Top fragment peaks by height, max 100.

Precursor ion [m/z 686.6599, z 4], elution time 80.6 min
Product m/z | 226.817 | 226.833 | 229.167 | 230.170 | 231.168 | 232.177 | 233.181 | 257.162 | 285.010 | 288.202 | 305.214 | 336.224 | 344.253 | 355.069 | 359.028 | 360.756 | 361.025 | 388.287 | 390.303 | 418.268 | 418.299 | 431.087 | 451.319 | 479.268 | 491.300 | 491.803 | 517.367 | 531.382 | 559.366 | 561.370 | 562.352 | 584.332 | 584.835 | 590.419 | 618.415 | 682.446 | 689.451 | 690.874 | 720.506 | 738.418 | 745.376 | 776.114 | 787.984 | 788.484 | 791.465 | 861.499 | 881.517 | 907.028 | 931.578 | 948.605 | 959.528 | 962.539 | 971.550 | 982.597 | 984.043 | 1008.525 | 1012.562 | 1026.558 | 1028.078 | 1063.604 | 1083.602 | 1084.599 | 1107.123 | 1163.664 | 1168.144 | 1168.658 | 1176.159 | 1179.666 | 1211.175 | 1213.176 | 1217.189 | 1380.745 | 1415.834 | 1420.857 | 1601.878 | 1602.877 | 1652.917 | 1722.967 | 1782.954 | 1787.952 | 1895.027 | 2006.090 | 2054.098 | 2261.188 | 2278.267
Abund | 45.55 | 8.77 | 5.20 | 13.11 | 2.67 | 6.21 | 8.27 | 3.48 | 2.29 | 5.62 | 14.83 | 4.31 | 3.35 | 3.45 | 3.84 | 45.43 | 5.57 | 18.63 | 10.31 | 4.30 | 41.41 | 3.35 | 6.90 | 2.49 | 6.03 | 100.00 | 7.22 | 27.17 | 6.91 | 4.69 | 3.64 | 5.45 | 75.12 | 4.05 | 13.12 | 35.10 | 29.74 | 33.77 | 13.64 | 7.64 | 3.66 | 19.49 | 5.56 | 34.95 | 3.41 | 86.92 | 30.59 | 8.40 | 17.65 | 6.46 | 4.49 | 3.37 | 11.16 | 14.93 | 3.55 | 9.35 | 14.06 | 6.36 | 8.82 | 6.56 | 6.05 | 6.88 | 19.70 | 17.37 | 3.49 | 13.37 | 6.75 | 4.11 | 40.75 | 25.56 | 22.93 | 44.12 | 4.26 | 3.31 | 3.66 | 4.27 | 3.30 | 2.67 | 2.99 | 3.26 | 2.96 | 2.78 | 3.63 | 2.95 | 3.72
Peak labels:
y2	288.202
y3	720.506
y3(2+)	360.756
y4(2+)	418.268
y5	982.597
y5(2+)	491.803
y7	1168.658
y7(2+)	584.835
y9	1380.745
y9(2+)	690.874
y10(2+)	907.028
y11(2+)	971.550
y12(2+)	1028.078
y13(2+)	1063.604
y14(2+)	1107.123
y14(3+)	738.418
y15(2+)	1163.664
y15(3+)	776.114
b1	418.299
b2	531.382
b3	618.415
b4	689.451
b6	931.578
b7(2+)	682.446
b9(2+)	788.484
b11(2+)	881.517
b13(2+)	1012.562
y11-H2O(2+)	962.539
b13-H2O	2006.090
a1	390.303
a3	590.419
int EK[TMTpro]	562.352
tag ion	305.214
Best hit: [TMTpro]-LISALEK[TMTpro]PDADFDK[TMTpro]LR 0.99
Mods: a TMTpro tag on the N-terminus, a TMTpro tag on K7 and a TMTpro tag on K14
Explained intensity: 61%
Bond coverage: 12 of 15
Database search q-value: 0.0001
Observed mass: 2742.610 Da
Residues the ladder does not order: P8-D9, A10-D11, L15-R16

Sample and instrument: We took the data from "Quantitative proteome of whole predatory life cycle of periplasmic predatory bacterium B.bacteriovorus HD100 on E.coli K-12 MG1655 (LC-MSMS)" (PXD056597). The sample was sourced from Bdellovibrio bacteriovorus HD100. Sample conditions: strain: HD100 and K-12 MG1655; material: cell pellet; genotype: wild type; medium: Ca/HEPES buffer. Enzymatic digestion was performed using trypsin. Acquisition was done on Orbitrap Fusion Lumos.